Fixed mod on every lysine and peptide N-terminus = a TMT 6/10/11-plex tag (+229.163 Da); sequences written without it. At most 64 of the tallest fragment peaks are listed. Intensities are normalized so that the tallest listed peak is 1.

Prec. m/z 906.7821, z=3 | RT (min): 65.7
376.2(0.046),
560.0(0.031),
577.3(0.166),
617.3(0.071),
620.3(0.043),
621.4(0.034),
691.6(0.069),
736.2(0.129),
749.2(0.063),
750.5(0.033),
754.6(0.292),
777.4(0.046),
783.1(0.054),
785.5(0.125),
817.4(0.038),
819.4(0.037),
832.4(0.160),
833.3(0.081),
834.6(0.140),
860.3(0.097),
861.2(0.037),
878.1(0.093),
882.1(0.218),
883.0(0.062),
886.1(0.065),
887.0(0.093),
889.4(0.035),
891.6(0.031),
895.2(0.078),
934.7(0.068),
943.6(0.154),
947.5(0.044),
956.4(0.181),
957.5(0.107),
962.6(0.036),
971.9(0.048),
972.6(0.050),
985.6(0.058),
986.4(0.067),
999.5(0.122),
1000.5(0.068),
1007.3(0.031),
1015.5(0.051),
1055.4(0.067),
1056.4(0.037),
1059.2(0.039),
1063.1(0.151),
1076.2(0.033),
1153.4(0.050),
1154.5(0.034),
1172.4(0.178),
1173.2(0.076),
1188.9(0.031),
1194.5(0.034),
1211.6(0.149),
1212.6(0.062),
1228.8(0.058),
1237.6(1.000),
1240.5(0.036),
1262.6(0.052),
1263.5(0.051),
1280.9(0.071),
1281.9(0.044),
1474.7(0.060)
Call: FNEEHIPDSPFVVPVASPSGDAR + a sodium ion in place of a proton (+21.982 Da) (site open) [0.40]
Precursor neutral mass: 2717.324 Da
Peak labels: b_8++ = 617.3; b_3 = 620.3; b_11++ = 783.1; b_12++ = 832.4; y_17++ = 860.3; b_13++ = 882.1; y_10 = 956.4; y_10 13C = 957.5; y_19++ = 985.6; b_6 = 999.5; b_6 13C = 1000.5; b_16++ = 1015.5; b_17++ = 1059.2

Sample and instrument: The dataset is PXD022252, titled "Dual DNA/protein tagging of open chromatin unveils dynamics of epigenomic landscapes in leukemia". Organism of origin: Homo sapiens. The study introduces iDAPT, a combined transposase/peroxidase method that tags DNA and proteins at accessible chromatin, and uses iDAPT-MS to identify proteins bound to open chromatin. It was applied to human leukemia cell lines, including granulocytic differentiation of acute promyelocytic leukemia cells. Conditions are multiplexed by TMT labelling within each run. Sample details: material: nuclear lysate; extract: streptavidin enrichment of biotin-tagged chromatin proteins. Cleavage enzyme: trypsin. Fragment spectra were generated by CID and measured on LTQ Orbitrap. Fragments were measured at unit resolution, so match them within 0.5 m/z.